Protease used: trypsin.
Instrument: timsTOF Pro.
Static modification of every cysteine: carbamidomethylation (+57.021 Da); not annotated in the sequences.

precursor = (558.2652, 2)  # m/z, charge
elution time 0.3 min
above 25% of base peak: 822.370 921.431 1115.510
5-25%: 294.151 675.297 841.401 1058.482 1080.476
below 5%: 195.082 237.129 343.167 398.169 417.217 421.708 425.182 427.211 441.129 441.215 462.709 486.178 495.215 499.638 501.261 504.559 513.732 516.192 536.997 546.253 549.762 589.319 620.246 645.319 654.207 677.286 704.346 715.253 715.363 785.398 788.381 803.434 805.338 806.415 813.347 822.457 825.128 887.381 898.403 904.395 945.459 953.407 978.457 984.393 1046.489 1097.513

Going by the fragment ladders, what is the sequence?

From precursor m/z 558.2652 and charge 2+, the neutral mass comes to 1114.516 Da.

For the y series, read from the C-terminus and start from water plus a proton (19.018):
y(n) 417.217: +398.199 = a gap (residues unknown)
y(n) 546.253: +129.036 = E
y(n) 675.297: +129.044 = E
y(n) 822.370: +147.073 = F
y(n) 921.431: +99.061 = V
y(n) 1058.482: +137.051 = H
Gap between the last y ion and the whole peptide (MH+): 57.04 = G

b series (read from the N-terminus; start 1.007, a proton):
b2 195.082: +194.075 = a gap that fits G + H (order open)
b3 294.151: +99.069 = V
b4 441.215: +147.064 = F
b(n) 813.347: +372.132 = a gap (residues unknown)
Whole peptide (MH+, less water) minus the last b ion: 284.17 = a gap that fits Q + R (order open)

The complement of y 417.217 lies 114.03 from b 813.347: N

Reading, N- to C-terminus: GHVFEEN[gap 284.17] (unresolved stretches are given as masses).

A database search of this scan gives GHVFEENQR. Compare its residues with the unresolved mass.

QR weighs 284.160, for the gap of 284.17.
Its calculated mass is 1114.516 Da, and the precursor gives 1114.516.

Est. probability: 99%
Assigned peaks:
* 1115.510 = p
* 822.370 = y6
* 921.431 = y7
* 675.297 = y5
* 1058.482 = y8
* 294.151 = b3
* 546.253 = y4
* 441.215 = b4
* 805.338 = y6-NH3
* 398.169 = b7-H2O++
* 195.082 = b2
* 904.395 = y7-NH3
* 813.347 = b7
* 417.217 = y3
* 549.762 = p-NH3++